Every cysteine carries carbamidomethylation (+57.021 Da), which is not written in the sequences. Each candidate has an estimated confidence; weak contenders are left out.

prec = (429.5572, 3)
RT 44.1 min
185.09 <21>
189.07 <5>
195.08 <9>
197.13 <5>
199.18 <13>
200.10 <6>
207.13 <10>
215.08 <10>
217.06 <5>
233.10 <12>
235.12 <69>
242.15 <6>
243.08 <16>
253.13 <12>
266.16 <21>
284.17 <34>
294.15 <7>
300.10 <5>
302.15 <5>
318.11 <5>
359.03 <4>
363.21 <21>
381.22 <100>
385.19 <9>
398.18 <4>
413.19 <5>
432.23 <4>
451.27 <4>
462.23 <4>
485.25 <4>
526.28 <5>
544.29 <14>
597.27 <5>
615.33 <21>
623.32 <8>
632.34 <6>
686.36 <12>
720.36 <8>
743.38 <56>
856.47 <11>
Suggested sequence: EMGLLGAAYPHK
Est. probability: 99%
Not ruled out: none in contention
Modified residues: none; Elemental formula: C58H91N15O16S; Mass error: +0.7 ppm; Explained intensity: 63%; Backbone bonds with an ion: 6 of 11; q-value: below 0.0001; Protein: Lysine--tRNA ligase (LMXM_15_0230, E9AQ24); Position in protein: 73-84; Protein's organism: Leishmania mexicana; Precursor neutral mass: 1285.650 Da
Annotation:
185.09 <21> [?]
189.07 <5> [internal-MG]
195.08 <9> [?]
197.13 <5> [?]
199.18 <13> [?]
200.10 <6> [internal-GAA]
207.13 <10> [?]
215.08 <10> [?]
217.06 <5> [?]
233.10 <12> [a(2)]
235.12 <69> [internal-PH]
242.15 <6> [internal-LGA]
243.08 <16> [b(2)-H2O]
253.13 <12> [?]
266.16 <21> [y(2)-H2O]
284.17 <34> [y(2)]
294.15 <7> [?]
300.10 <5> [b(3)-H2O]
302.15 <5> [internal-MGL]
318.11 <5> [b(3)]
359.03 <4> [?]
363.21 <21> [y(3)-H2O]
381.22 <100> [y(3)]
385.19 <9> [?]
398.18 <4> [internal-YPH]
413.19 <5> [b(4)-H2O]
432.23 <4> [?]
451.27 <4> [?]
462.23 <4> [?]
485.25 <4> [?]
526.28 <5> [y(4)-H2O]
544.29 <14> [?]
597.27 <5> [?]
615.33 <21> [y(5)]
623.32 <8> [?]
632.34 <6> [?]
686.36 <12> [y(6)]
720.36 <8> [?]
743.38 <56> [?]
856.47 <11> [y(8)]

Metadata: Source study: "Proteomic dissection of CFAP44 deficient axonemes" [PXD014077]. Taxonomy: Leishmania mexicana MHOM/GT/2001/U1103. Sample details: strain: MHOM/GT/2001/U1103 Cas9 T7; material: flagellar skeletons (axonemes) of promastigotes; genotype: parental (Cas9 T7); extract: detergent- and salt-insoluble flagellar skeleton fraction. Protease for the digest: trypsin. The fragmentation method was HCD, and the measurements were made on Q Exactive.